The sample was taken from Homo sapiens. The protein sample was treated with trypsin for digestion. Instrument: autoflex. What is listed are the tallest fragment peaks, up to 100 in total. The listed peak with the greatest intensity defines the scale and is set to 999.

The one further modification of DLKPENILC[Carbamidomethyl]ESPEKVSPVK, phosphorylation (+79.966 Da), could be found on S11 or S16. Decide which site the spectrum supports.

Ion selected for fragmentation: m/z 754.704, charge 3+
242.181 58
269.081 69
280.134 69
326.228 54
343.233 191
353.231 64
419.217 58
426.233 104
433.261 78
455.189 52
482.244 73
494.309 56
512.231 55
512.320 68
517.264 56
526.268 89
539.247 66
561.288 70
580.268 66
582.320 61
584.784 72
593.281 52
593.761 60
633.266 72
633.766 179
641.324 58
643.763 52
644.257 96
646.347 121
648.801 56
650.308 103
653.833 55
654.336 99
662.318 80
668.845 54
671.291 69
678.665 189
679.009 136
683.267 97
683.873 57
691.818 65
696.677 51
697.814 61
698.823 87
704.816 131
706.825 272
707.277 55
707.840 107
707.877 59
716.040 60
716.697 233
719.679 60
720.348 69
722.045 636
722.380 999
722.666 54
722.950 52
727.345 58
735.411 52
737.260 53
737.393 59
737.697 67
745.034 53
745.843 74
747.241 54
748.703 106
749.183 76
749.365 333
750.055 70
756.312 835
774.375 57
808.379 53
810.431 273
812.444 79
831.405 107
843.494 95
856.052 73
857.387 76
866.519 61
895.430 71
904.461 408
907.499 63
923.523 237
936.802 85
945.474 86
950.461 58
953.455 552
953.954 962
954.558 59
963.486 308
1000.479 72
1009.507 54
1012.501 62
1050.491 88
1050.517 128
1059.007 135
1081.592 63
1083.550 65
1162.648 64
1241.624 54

y8++ at 482.244, b11++ at 650.308 and y8 at 963.486 will fit S16 but will not fit S11. The site of modification is S16; the peptide is DLKPENILC[Carbamidomethyl]ESPEKVS[Phospho]PVK.

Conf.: very high, 99%
Peak annotations: y3 at 343.233 | y8-H3PO4++ at 433.261 | y8++ at 482.244 | b11++ at 650.308 | y17+++ at 678.665 | precursor-H3PO4+++ at 722.045 | precursor-H3PO4+++ iso1 at 722.380 | PENILC[Carbamidomethyl] internal at 727.345 | y6 at 737.393 | precursor-H2O+++ at 748.703 | y13-H2O++ at 774.375 | b7 at 810.431 | y14-H2O++ at 831.405 | y16-H3PO4++ at 904.461 | b8 at 923.523 | y8-H2O at 945.474 | y16++ at 953.455 | y16++ iso1 at 953.954 | y8 at 963.486 | b18-H3PO4++ at 1009.507 | y9 at 1050.517 | y10-H3PO4 at 1081.592 | b9 at 1083.550 | y11-H3PO4 at 1241.624